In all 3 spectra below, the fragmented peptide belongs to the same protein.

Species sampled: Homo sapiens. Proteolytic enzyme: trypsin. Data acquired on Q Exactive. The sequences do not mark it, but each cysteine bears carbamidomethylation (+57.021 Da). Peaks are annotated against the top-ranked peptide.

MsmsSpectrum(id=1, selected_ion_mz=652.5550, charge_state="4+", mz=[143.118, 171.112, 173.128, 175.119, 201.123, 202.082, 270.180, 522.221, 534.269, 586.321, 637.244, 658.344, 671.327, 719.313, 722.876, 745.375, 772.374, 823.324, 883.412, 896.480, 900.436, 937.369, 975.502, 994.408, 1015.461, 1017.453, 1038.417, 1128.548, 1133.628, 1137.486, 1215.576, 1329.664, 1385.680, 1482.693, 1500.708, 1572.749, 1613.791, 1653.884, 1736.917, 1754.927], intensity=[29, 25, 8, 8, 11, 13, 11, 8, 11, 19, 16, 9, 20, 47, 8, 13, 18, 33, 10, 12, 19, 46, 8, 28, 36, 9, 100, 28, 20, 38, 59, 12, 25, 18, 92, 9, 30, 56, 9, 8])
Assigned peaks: 175.119 = y_1, 534.269 = y_4, 671.327 = y_5, 772.374 = y_6, 900.436 = y_7, 1015.461 = y_8, 1128.548 = y_9, 1215.576 = y_10, 1385.680 = y_12, 1500.708 = y_13, 1613.791 = y_14, 994.408 = b_8, 883.412 = y_7-NH3, 1482.693 = y_13-H2O, 143.118 = internal GL-CO, 171.112 = internal GL, 173.128 = internal LS-CO, 201.123 = internal LS
Leading candidate: FKCPECTAIDGLSLDQTHMVER (firm, 99%)

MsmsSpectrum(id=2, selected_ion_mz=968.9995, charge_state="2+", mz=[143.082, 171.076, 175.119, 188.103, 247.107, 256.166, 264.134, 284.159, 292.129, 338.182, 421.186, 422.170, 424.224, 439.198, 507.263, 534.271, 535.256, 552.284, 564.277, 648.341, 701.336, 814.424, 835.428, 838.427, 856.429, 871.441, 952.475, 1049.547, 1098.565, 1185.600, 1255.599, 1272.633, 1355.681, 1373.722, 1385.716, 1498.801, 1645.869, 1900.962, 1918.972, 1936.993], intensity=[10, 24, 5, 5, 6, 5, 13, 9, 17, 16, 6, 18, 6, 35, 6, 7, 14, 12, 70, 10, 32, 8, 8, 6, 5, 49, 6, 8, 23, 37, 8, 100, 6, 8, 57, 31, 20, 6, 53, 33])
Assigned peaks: 175.119 = y_1, 338.182 = y_2, 564.277 = y_4, 701.336 = y_5, 814.424 = y_6, 871.441 = y_7, 1098.565 = y_9, 1185.600 = y_10, 1272.633 = y_11, 1385.716 = y_12, 1498.801 = y_13, 1645.869 = y_14, 292.129 = b_2, 439.198 = b_3, 552.284 = b_4, 1373.722 = b_12, 1255.599 = y_11-NH3, 421.186 = b_3-H2O, 422.170 = b_3-NH3, 534.271 = b_4-H2O, 535.256 = b_4-NH3, 648.341 = b_5-NH3, 264.134 = a_2, 1936.993 = parent, 424.224 = internal YFL
Leading candidate: QYFLLSSQVGLHPEYR (firm, 99%)

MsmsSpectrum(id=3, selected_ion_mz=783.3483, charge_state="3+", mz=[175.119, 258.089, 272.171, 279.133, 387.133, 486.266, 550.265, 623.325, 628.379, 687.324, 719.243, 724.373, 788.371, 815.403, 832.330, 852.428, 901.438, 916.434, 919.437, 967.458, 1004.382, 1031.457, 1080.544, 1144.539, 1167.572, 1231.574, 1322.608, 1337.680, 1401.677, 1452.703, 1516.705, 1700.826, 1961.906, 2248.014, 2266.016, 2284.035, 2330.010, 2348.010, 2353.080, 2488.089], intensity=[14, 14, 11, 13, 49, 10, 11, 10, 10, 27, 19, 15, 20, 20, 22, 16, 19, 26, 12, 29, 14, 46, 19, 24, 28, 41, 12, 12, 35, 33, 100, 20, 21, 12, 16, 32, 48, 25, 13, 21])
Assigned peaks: 175.119 = y_1, 550.265 = y_4, 687.324 = y_5, 788.371 = y_6, 916.434 = y_7, 1031.457 = y_8, 1144.539 = y_9, 1231.574 = y_10, 1401.677 = y_12, 1516.705 = y_13, 815.403 = y_14²⁺, 1700.826 = y_15, 901.438 = y_16²⁺, 1961.906 = y_17, 258.089 = b_2, 387.133 = b_3, 719.243 = b_6, 832.330 = b_7, 1004.382 = b_9, 486.266 = y_4-CH4SO, 623.325 = y_5-CH4SO, 724.373 = y_6-CH4SO, 852.428 = y_7-CH4SO, 967.458 = y_8-CH4SO, 1080.544 = y_9-CH4SO, 1167.572 = y_10-CH4SO, 1337.680 = y_12-CH4SO, 1452.703 = y_13-CH4SO
Leading candidate: CPECTAIDGLSLDQTHM(+15.99)VER (firm, 99%)

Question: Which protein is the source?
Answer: Exostosin-2 (EXT2, Q93063).

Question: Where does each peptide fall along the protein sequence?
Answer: QYFLLSSQVGLHPEYR (251-266), FKCPECTAIDGLSLDQTHMVER (652-673), CPECTAIDGLSLDQTHMVER (654-673).

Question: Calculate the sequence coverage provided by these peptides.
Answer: Coverage by residue: 38 of 718 (5%).